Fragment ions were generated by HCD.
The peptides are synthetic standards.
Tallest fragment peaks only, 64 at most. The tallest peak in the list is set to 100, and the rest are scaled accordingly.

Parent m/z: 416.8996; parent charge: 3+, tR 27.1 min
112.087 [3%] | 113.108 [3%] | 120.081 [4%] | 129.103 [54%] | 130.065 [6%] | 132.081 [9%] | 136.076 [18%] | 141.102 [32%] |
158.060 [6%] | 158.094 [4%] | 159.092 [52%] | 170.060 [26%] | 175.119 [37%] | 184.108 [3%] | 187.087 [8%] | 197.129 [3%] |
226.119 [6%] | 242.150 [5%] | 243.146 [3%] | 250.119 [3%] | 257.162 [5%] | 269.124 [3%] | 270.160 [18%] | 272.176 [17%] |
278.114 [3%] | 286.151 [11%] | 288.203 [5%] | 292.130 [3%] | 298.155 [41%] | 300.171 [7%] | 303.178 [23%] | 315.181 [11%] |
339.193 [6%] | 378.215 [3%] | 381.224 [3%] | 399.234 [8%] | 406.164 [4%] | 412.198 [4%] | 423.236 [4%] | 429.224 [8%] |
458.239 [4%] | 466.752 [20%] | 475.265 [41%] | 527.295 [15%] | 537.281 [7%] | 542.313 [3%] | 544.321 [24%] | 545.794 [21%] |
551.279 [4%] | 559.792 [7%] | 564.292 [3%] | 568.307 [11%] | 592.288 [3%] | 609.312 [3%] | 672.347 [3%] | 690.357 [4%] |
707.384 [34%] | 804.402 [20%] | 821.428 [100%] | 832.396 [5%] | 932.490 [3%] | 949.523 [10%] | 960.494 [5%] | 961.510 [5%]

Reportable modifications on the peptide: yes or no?
The answer is no.

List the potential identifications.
{"LWKNYQLQR": "99%"}

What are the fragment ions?
y1 +R: 175.12
y2 +Q: 303.18
y4 +QL: 544.32
y5 +Y: 707.38
y6 +N: 821.43
y7 +K: 949.52
y7^2: 475.27
y8^2 +W: 568.31
b2 +LW: 300.17
b4 +KN: 542.31
y1-NH3: 158.09
y2-NH3: 286.15
y3-NH3: 399.23
y4-NH3: 527.30
y5-NH3: 690.36
y6-NH3: 804.40
y7-NH3: 932.49
y7-NH3^2: 466.75
y8-NH3^2: 559.79
a2: 272.18
internal QL: 242.15
internal KN: 243.15
internal NY-CO: 250.12
internal NY: 278.11
internal YQ: 292.13
internal WK: 315.18
internal WKN: 429.22
internal WKNY: 592.29
imm R-NH3: 112.09
imm Y: 136.08
imm W: 159.09

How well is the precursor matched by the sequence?
The deviation from the calculated m/z of 416.8998 is -0.4 ppm.

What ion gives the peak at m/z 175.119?
m/z 175.119 is labelled y1, which refers to the last residue (R), charge 1+.

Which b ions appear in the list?
b2 and b4.

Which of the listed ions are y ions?
y1, y2, y4, y5, y6, y7 and y8.